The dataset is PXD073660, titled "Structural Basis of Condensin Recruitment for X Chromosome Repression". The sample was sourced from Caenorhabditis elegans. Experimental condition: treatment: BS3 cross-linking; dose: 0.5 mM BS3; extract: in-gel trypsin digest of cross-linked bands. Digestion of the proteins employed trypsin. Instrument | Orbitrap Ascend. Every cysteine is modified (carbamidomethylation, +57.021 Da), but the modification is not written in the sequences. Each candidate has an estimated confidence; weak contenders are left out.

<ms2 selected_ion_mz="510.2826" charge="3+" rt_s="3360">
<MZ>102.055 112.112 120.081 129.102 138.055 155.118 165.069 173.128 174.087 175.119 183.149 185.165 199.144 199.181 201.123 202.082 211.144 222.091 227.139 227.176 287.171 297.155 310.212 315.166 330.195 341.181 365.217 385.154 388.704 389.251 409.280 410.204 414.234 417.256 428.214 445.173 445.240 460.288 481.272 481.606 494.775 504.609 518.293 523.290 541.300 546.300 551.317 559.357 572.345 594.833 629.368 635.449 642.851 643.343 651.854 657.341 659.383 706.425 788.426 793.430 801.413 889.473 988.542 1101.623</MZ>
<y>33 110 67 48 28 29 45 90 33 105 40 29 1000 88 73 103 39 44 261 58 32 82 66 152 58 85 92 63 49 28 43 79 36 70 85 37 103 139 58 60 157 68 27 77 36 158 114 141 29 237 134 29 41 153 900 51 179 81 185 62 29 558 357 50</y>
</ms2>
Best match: (+26.02)-SLNSIVTELENKR
Match confidence: 80%
Could also be: something else (20%)
What each peak is: {"102.055": "imm(E)", "173.128": "int. SI-CO", "174.087": "int. NS-CO", "175.119": "y1", "199.144": "a2", "201.123": "int. SI", "202.082": "int. NS", "227.139": "b2", "297.155": "int. LNS-H2O", "315.166": "int. LNS", "330.195": "y5++", "341.181": "b3", "410.204": "b4-H2O", "414.234": "int. NSIV", "417.256": "y3", "428.214": "b4", "445.240": "y7++", "494.775": "y8++", "504.609": "p-NH3+++", "523.290": "b5-H2O", "541.300": "b5", "546.300": "y4", "551.317": "y9++", "594.833": "y10++", "642.851": "y11-H2O++", "643.343": "y11-NH3++", "651.854": "y11++", "659.383": "y5", "788.426": "y6", "889.473": "y7", "988.542": "y8", "1101.623": "y9"}